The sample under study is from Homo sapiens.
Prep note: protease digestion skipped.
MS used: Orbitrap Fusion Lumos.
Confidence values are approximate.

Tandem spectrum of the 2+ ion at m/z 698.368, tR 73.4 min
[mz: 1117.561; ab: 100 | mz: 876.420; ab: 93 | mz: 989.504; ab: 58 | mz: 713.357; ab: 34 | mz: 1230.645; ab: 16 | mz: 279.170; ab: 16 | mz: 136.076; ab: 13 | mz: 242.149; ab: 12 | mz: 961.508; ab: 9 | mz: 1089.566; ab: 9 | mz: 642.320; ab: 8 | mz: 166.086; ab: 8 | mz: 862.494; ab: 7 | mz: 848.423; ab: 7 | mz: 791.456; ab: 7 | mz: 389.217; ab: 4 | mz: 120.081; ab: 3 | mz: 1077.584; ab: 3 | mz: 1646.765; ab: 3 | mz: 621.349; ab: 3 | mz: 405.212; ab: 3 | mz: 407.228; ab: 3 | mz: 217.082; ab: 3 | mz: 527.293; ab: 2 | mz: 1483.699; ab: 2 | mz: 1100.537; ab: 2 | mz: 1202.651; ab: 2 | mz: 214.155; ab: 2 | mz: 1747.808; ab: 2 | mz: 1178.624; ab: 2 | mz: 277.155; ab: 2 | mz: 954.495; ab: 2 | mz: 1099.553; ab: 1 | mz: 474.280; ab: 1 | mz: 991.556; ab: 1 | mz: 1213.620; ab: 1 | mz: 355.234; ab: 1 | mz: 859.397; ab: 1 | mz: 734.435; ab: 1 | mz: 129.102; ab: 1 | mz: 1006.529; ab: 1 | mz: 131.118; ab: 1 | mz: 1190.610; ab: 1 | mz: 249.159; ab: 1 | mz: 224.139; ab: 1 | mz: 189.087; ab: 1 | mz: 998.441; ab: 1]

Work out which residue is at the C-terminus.
Phenylalanine, symbol F.

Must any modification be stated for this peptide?
None.

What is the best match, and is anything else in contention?
REIQDAYLQLF, probability 0.99

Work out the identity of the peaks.
ion	m/z
b9	1117.561
b7	876.420
b8	989.504
b6	713.357
b10	1230.645
y2	279.170
Imm-Y	136.076
internal IQ	242.149
a8	961.508
a9	1089.566
b5	642.320
y1	166.086
a7	848.423
y3-H2O	389.217
Imm-F	120.081
internal YLQ	405.212
y3	407.228
b4	527.293
b9-NH3	1100.537
a10	1202.651
internal IQ-CO	214.155
internal YL	277.155
b9-H2O	1099.553
b10-NH3	1213.620
internal LQL	355.234
b7-NH3	859.397
internal YL-CO	249.159
Apparently also in the isolation window: SETSQAGLFRLW, charge 2, m/z 697.86; its peaks: b2 217.082, y3 474.280, y4 621.349, y5 734.435, y6 791.456, y7 862.494, y9 1077.584, y10 1178.624, b11 1190.610